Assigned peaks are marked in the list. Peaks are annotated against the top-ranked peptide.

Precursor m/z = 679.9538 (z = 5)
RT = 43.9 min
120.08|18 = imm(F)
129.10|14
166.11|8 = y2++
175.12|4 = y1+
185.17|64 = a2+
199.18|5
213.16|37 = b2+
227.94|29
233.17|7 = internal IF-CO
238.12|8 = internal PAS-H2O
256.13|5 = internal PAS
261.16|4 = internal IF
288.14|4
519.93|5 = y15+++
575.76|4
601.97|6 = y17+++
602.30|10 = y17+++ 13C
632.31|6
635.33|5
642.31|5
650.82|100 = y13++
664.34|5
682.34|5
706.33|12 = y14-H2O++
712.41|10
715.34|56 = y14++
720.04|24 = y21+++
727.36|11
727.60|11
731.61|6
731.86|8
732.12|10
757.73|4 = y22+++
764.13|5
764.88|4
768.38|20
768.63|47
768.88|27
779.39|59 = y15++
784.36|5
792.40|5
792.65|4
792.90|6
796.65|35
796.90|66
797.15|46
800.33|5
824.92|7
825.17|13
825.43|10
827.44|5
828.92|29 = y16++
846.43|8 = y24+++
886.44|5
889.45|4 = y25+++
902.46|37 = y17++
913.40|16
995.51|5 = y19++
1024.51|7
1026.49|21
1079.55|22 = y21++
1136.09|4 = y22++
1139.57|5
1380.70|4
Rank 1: VLIFQEEHEIPASVFVKEPASGAAEAEGERR, fairly high
Molecular formula: C150H235N41O49; Explained intensity: 52%; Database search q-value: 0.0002; Precursor neutral mass: 3394.733 Da; Order taken from the database: V1-L2, I3-E6, H8-E9, P11-A12, S13-V14, P19-E29

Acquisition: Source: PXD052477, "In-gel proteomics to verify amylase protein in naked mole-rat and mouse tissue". Organisms in this study: Mus musculus and Heterocephalus glaber. Sample conditions: extract: in-gel tryptic digest. The protease used was trypsin. Mass spectrometer: Orbitrap Exploris 480. Fragmentation method: HCD.